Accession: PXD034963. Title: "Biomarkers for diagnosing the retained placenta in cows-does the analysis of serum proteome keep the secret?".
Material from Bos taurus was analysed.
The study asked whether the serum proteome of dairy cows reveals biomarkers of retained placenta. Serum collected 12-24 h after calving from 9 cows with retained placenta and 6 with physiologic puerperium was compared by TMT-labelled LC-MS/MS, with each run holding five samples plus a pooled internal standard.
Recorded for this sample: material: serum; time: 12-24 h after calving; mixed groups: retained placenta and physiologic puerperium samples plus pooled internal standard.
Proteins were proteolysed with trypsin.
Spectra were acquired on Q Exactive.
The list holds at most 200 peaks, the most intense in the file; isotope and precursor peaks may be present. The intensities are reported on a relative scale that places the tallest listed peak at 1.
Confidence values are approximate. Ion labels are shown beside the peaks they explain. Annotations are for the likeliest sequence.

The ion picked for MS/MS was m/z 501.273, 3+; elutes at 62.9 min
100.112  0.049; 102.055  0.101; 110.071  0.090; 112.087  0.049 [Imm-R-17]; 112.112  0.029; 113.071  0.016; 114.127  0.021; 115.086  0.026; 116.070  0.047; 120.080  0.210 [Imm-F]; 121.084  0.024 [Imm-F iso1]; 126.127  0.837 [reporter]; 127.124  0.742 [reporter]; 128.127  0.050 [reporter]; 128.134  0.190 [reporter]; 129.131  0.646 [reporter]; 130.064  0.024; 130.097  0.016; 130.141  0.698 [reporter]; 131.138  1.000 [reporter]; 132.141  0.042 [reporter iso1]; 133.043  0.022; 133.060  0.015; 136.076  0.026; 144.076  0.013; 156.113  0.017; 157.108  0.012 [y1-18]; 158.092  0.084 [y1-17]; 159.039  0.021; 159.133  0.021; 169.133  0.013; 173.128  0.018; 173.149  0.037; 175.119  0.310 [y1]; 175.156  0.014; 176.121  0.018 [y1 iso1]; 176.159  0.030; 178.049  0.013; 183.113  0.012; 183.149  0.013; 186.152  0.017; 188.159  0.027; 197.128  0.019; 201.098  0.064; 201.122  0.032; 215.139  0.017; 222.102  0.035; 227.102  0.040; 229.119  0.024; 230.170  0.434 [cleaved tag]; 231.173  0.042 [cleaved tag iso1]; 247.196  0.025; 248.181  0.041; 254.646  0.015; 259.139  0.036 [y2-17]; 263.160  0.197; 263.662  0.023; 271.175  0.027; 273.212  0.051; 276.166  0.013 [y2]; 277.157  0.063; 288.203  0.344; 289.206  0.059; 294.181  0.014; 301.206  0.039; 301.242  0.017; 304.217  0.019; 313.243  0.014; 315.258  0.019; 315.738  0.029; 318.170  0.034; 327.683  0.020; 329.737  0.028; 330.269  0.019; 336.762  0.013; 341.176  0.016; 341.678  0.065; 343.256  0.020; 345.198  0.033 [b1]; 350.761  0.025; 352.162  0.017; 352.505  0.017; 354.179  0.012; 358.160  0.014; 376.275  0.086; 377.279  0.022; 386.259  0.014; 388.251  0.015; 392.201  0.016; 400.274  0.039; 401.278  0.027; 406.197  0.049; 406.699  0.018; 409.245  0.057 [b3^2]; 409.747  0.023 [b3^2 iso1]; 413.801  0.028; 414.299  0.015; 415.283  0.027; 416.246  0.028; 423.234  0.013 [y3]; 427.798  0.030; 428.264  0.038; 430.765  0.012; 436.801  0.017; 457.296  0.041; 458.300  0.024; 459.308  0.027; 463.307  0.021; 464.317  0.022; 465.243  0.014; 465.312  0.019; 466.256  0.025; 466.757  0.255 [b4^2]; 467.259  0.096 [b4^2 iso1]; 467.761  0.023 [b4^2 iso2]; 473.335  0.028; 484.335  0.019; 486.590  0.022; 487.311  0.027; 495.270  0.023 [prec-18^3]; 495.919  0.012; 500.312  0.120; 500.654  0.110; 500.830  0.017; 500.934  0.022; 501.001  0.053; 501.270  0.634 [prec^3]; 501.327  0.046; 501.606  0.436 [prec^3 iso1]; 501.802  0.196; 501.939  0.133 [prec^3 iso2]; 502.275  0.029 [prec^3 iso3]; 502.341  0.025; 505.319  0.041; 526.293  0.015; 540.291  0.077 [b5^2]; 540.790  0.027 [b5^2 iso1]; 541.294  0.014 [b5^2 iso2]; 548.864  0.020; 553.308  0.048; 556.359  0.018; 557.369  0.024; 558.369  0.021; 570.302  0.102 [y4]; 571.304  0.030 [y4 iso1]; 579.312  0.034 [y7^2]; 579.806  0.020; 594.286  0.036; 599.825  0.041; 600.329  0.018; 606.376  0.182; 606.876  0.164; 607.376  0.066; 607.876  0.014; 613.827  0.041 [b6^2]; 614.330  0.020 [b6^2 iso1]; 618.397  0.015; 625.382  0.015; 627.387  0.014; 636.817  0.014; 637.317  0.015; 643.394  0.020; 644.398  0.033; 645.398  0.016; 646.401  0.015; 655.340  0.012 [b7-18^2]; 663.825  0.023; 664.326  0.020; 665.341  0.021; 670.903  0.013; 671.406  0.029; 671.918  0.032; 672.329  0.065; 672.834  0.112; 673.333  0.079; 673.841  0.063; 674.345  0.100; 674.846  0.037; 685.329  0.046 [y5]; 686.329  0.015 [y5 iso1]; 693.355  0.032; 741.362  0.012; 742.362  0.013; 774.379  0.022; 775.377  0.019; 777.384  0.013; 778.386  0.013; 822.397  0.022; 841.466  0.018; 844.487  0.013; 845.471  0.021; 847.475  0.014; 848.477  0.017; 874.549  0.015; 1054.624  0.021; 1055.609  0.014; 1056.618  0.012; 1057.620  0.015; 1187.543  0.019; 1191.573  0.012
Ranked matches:
#1 [TMT6plex]-DK[TMT6plex]DDFFTR [very high]
Modifications: a TMT 6/10/11-plex tag on the N-terminus and a TMT 6/10/11-plex tag on K2
Elemental formula: C62[13C]8H106N14[15N]2O20
Bonds covered: 6 of 7
From protein: Fibrinogen alpha chain (FGA, P02672)
Residues whose order the peaks leave open: K2-D3